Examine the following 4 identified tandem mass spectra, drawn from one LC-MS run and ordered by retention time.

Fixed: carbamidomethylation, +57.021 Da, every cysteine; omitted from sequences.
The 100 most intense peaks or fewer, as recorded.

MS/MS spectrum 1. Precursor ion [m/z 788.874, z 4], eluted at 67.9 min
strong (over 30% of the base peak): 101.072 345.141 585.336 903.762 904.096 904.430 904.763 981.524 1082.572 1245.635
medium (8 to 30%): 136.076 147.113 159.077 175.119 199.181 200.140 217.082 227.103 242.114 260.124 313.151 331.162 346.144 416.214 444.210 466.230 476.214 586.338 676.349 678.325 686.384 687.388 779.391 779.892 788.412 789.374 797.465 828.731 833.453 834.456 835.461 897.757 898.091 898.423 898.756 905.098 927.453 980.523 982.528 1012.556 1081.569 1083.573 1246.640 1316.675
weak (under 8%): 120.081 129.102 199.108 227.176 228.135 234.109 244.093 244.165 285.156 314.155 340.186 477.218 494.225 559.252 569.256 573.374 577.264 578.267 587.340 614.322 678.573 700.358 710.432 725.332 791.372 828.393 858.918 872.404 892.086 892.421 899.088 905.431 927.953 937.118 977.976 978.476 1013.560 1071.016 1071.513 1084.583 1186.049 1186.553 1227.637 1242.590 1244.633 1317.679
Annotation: 175.119 y(1) | 573.374 y(5) | 710.432 y(6) | 797.465 y(7) | 1012.556 y(9) | 1227.637 y(11) | 614.322 y(11)++ | 858.918 y(15)++ | 927.453 y(16)++ | 977.976 y(17)++ | 1071.016 y(18)++ | 828.393 y(21)+++ | 903.762 y(23)+++ | 217.082 b(2) | 345.141 b(3) | 444.210 b(4) | 416.214 a(4) | 340.186 int PEI | 569.256 int PEIND | 101.072 imm(Q) | 346.144 b(3) 13C | 828.731 y(21)+++ 13C | 904.096 y(23)+++ 13C | 904.430 y(23)+++ 13C2 | 904.763 y(23)+++ 13C3 | 927.953 y(16)++ 13C | 978.476 y(17)++ 13C | 1013.560 y(9) 13C | 1071.513 y(18)++ 13C
Interpretation: TDQVPEINDWTHCVETSQSQSHTLAIR
P(correct): 99%
Could also be: none in contention
From protein: Elongator complex protein 2 (ELP2, Q6IA86)

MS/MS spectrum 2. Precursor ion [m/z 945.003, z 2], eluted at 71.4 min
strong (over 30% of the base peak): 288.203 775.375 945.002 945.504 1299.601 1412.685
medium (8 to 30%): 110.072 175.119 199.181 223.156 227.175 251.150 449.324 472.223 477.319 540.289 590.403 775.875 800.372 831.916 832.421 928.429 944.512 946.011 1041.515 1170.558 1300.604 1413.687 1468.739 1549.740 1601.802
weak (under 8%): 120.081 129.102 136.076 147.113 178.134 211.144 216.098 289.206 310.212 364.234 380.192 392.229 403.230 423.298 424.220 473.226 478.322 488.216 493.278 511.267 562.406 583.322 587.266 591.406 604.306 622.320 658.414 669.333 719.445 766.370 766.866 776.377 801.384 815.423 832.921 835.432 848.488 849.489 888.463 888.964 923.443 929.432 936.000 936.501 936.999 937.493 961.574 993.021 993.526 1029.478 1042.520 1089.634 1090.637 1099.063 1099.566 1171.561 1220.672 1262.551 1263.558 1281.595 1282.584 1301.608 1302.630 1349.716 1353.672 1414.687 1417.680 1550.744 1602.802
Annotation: 175.119 y(1) | 288.203 y(2) | 403.230 y(3) | 540.289 y(4) | 669.333 y(5) | 800.372 y(6) | 928.429 y(7) | 1041.515 y(8) | 1170.558 y(9) | 1299.601 y(10) | 1412.685 y(11) | 1549.740 y(12) | 775.375 y(12)++ | 831.916 y(13)++ | 888.463 y(14)++ | 227.175 b(2) | 477.319 b(4) | 590.403 b(5) | 719.445 b(6) | 848.488 b(7) | 961.574 b(8) | 1089.634 b(9) | 1220.672 b(10) | 1349.716 b(11) | 1601.802 b(13) | 1281.595 y(10)-H2O | 766.370 y(12)-H2O++ | 766.866 y(12)-NH3++ | 199.181 a(2) | 449.324 a(4) | 562.406 a(5) | 936.000 precursor-H2O++ | 945.002 precursor++ | 223.156 int LH-CO | 251.150 int LH | 364.234 int LLH | 380.192 int HLE | 493.278 int LHLE | 110.072 imm(H) | 289.206 y(2) 13C | 478.322 b(4) 13C | 591.406 b(5) 13C | 775.875 y(12)++ 13C | 776.377 y(12)++ 13C2 | 832.421 y(13)++ 13C | 832.921 y(13)++ 13C2 | 849.489 b(7) 13C | 888.964 y(14)++ 13C | 929.432 y(7) 13C | 936.501 precursor-H2O++ 13C | 936.999 precursor-H2O++ 13C2 | 937.493 precursor-H2O++ 13C3 | 945.504 precursor++ 13C | 946.011 precursor++ 13C2 | 1042.520 y(8) 13C | 1090.637 b(9) 13C | 1171.561 y(9) 13C | 1300.604 y(10) 13C | 1301.608 y(10) 13C2 | 1413.687 y(11) 13C | 1414.687 y(11) 13C2 | 1550.744 y(12) 13C | 1602.802 b(13) 13C
Interpretation: LLLHLEELQMEHDIR
P(correct): 99%
Could also be: none in contention
From protein: Helicase MOV-10 (MOV10, Q9HCE1)

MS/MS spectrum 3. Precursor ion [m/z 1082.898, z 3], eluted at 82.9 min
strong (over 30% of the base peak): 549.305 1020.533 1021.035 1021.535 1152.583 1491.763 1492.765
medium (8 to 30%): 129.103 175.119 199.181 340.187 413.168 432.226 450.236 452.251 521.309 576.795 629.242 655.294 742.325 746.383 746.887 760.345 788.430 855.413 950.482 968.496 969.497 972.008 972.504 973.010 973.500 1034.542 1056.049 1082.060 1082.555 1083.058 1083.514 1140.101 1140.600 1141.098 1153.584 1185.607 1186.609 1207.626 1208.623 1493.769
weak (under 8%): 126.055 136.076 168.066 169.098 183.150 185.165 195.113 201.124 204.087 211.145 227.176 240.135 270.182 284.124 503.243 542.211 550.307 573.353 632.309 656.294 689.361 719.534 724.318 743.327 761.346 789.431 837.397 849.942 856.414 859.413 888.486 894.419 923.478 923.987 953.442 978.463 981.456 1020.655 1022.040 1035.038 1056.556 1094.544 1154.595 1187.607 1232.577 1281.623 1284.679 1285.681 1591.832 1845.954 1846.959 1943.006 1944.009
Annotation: 175.119 y(1) | 573.353 y(4) | 1152.583 y(9) | 576.795 y(9)++ | 1281.623 y(10) | 1491.763 y(12) | 746.383 y(12)++ | 1845.954 y(16) | 923.478 y(16)++ | 1943.006 y(17) | 972.008 y(17)++ | 1020.533 y(18)++ | 1056.049 y(19)++ | 1140.101 y(21)++ | 227.176 b(2) | 855.413 b(8) | 968.496 b(9) | 1207.626 b(12) | 632.309 y(10)-H2O++ | 837.397 b(8)-H2O | 950.482 b(9)-H2O | 199.181 a(2) | 169.098 int PA | 183.150 int LP-CO | 195.113 int PP | 201.124 int LS | 211.145 int LP | 240.135 int PAA | 284.124 int PDA | 340.187 int ELP | 413.168 int PDAE | 450.236 int PPPSA | 452.251 int PPSAV | 542.211 int PDAEE | 549.305 int PPPSAV | 655.294 int PDAEEL | 550.307 int PPPSAV 13C | 656.294 int PDAEEL 13C | 746.887 y(12)++ 13C | 856.414 b(8) 13C | 923.987 y(16)++ 13C | 969.497 b(9) 13C | 972.504 y(17)++ 13C | 973.010 y(17)++ 13C2 | 1021.035 y(18)++ 13C | 1021.535 y(18)++ 13C2 | 1022.040 y(18)++ 13C3 | 1056.556 y(19)++ 13C | 1140.600 y(21)++ 13C | 1141.098 y(21)++ 13C2 | 1153.584 y(9) 13C | 1154.595 y(9) 13C2 | 1208.623 b(12) 13C | 1492.765 y(12) 13C | 1493.769 y(12) 13C2 | 1846.959 y(16) 13C | 1944.009 y(17) 13C
Interpretation: LLSPDAEELPAAPPPSAVPLEPSEHEWLVR
P(correct): 90%
Could also be: none in contention
From protein: Ankyrin repeat domain-containing protein SOWAHA (SOWAHA, Q2M3V2)

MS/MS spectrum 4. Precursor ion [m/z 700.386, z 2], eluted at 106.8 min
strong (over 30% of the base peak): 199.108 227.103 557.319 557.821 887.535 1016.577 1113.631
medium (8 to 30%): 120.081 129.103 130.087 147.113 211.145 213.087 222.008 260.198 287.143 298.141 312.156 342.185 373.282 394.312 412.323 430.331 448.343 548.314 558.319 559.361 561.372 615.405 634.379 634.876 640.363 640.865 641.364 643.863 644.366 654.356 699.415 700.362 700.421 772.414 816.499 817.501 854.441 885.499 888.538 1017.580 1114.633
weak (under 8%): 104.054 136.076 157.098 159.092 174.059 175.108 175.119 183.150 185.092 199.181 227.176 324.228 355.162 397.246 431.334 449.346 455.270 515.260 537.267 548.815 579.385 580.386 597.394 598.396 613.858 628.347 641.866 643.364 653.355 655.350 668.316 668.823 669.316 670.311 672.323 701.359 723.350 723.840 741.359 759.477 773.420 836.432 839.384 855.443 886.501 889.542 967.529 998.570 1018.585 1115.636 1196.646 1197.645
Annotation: 147.113 y(1) | 260.198 y(2) | 373.282 y(3) | 559.361 y(4) | 759.477 y(6) | 816.499 y(7) | 887.535 y(8) | 1016.577 y(9) | 1113.631 y(10) | 557.319 y(10)++ | 613.858 y(11)++ | 174.059 b(1) | 287.143 b(2) | 129.103 y(1)-H2O | 130.087 y(1)-NH3 | 998.570 y(9)-H2O | 548.314 y(10)-H2O++ | 183.150 int LP-CO | 199.108 int PE-CO | 199.181 int LL-CO | 211.145 int LP | 227.103 int PE | 227.176 int LL | 298.141 int PEA | 355.162 int PEAG | 104.054 imm(M) | 159.092 imm(W) | 548.815 y(10)-H2O++ 13C | 557.821 y(10)++ 13C | 558.319 y(10)++ 13C2 | 817.501 y(7) 13C | 888.538 y(8) 13C | 889.542 y(8) 13C2 | 1017.580 y(9) 13C | 1018.585 y(9) 13C2 | 1114.633 y(10) 13C | 1115.636 y(10) 13C2
Interpretation: (+42.01)-MLPEAGSLWLLK
P(correct): 99%
Could also be: none in contention
From protein: Non-receptor tyrosine-protein kinase TNK1 (TNK1, Q13470)

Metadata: Organism of origin: Homo sapiens. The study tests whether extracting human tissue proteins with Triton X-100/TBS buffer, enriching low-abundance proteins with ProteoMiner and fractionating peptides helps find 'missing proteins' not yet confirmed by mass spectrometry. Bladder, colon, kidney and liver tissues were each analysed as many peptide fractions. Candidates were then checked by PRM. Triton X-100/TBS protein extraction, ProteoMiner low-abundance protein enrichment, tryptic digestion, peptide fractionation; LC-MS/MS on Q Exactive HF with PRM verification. Experimental condition: material: kidney tissue; method: LC-MS/MS, Q Exactive HF. The digesting enzyme was trypsin. Tandem mass spectra were obtained by HCD.